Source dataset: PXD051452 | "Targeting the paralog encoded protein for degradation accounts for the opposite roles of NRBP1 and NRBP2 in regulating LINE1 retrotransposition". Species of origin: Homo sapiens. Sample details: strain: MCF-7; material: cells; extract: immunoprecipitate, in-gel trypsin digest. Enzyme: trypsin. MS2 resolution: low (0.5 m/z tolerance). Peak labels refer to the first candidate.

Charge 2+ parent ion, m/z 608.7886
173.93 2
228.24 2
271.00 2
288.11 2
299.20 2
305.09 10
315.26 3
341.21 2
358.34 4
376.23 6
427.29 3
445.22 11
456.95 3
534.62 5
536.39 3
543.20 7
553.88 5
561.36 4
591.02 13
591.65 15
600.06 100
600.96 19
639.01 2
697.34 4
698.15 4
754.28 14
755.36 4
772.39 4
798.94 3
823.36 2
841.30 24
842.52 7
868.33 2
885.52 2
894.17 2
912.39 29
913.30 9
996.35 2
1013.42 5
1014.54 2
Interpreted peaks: 445.22 (y4), 697.34 (y6 +HD), 841.30 (y8 +SG), 912.39 (y9 +A), 456.95 (y9(2+)), 305.09 (b2 +NW[+3.9949]), 376.23 (b3 +A), 772.39 (b7), 885.52 (b8 +L), 1013.42 (b9 +Q), 315.26 (y3-17), 427.29 (y4-18), 543.20 (y5-17), 823.36 (y8-18), 288.11 (b2-17), 868.33 (b8-17), 996.35 (b9-17), 754.28 (y7 or b7-18), 600.06 (parent-18(2+)), 913.30 (y9 iso1), 1014.54 (b9 iso1)
Shortlist:
1. NW[+3.9949]ASGHDLQGK - 0.90
Modifications: oxidation to kynurenine on W2
Molecular formula: C51H77N17O18
Calculated mass: 1215.5632 Da
Precursor error: -0.5 ppm
Intensity explained: 71%
Backbone bonds with an ion: 6 of 10
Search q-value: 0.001